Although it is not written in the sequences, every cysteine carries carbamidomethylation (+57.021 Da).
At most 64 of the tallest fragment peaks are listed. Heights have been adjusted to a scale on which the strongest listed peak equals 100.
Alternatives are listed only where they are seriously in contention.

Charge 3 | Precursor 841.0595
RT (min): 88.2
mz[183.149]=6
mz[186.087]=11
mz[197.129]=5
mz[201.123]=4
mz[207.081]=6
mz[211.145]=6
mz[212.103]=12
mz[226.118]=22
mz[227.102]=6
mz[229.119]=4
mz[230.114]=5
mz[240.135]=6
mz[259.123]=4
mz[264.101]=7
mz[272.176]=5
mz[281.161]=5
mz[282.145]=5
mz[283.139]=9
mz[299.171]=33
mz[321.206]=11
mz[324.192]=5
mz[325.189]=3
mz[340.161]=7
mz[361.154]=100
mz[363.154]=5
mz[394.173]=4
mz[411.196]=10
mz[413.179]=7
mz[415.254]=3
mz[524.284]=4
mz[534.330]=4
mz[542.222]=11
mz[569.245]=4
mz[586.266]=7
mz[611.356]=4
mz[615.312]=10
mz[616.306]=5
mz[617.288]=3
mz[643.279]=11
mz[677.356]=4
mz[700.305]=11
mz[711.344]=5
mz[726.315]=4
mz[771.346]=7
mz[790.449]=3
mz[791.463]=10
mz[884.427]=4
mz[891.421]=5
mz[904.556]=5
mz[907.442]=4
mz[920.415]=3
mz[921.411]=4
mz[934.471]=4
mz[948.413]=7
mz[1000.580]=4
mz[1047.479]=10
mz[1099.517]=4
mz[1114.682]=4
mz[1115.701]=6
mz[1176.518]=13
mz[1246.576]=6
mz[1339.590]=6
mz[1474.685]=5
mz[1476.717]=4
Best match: NALPEWETTGFVEYIAGGPQPGGM
Confidence: 99%
Modified residues: none | Elemental formula: C114H165N27O36S | Theoretical neutral mass: 2520.1631 Da | Precursor error: -2.6 ppm | Explained intensity: 67% | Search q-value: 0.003 | Cleavage: one end was not made by the enzyme | Residues whose order the peaks leave open: N1-A2, P4-W6, E7-G10, P19-Q20, G23-M24
Annotation: {"int. LP-CO": 183.15, "b2": 186.09, "int. VE-CO": 201.12, "y2": 207.08, "int. LP": 211.15, "int. GGP": 212.10, "int. PQ": 226.12, "int. PE": 227.10, "int. VE": 229.12, "y3": 264.10, "b3-H2O": 281.16, "b3-NH3": 282.15, "int. GPQ": 283.14, "b3": 299.17, "int. GGPQ": 340.16, "y4": 361.15, "int. PEW": 413.18, "int. PEWE": 542.22, "y6-NH3": 569.25, "y6": 586.27, "y7": 643.28, "y8": 700.31, "b6": 711.34, "y9": 771.35, "y10": 884.43, "y11": 1047.48, "b10": 1099.52, "y12": 1176.52, "b11": 1246.58, "b13": 1474.69}

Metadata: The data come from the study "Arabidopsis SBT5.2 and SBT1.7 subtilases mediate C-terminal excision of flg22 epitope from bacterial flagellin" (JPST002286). Recorded for this sample: organism: Arabidopsis thaliana; strain: Columbia; material: leaf apoplastic fluid; genotype: wild type; extract: Lys-C/trypsin digest. The enzyme used for digestion was trypsin. Note that the data were acquired on Q Exactive with HCD fragmentation.